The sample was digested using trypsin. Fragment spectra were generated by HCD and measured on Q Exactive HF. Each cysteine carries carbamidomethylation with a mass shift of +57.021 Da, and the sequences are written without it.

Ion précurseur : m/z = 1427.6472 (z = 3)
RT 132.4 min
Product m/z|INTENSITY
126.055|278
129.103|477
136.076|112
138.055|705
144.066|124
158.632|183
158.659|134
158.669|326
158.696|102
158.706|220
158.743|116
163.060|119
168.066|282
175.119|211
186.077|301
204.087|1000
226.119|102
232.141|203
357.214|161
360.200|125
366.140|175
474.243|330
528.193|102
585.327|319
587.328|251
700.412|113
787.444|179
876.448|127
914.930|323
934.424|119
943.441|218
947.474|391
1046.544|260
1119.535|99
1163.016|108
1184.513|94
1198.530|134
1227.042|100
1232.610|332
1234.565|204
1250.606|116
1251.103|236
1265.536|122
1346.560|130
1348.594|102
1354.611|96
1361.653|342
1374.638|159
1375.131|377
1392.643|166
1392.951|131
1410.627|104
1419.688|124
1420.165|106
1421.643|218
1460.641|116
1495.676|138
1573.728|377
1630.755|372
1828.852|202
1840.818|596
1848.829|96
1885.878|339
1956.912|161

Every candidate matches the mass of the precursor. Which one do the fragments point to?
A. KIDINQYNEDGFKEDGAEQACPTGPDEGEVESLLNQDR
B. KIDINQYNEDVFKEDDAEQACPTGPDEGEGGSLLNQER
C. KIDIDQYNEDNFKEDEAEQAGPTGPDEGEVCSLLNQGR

Pick C, KIDIDQYNEDNFKEDEAEQAGPTGPDEGEVCSLLNQGR. Number of matched b and y ions: 2 for A, 2 for B and 31 for C.

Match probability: 0.99
Fragment annotation: 175.119 is y1 | 232.141 is y2 | 360.200 is y3 | 474.243 is y4 | 587.328 is y5 | 700.412 is y6 | 787.444 is y7 | 947.474 is y8 | 1046.544 is y9 | 1232.610 is y11 | 1361.653 is y12 | 1573.728 is y14 | 1630.755 is y15 | 1828.852 is y17 | 914.930 is y17^2 | 1885.878 is y18 | 943.441 is y18^2 | 1956.912 is y19 | 357.214 is b3 | 585.327 is b5 | 876.448 is b7 | 1119.535 is b9 | 1234.565 is b10 | 1348.594 is b11 | 1495.676 is b12 | 934.424 is b15^2 | 1163.016 is b19^2 | 1198.530 is b20^2 | 1227.042 is b21^2 | 1354.611 is b24^2 | 1460.641 is b26^2 | 1421.643 is parent-H2O^3 | 226.119 is AGP internal | 528.193 is PDEGE internal | 136.076 is imm. Y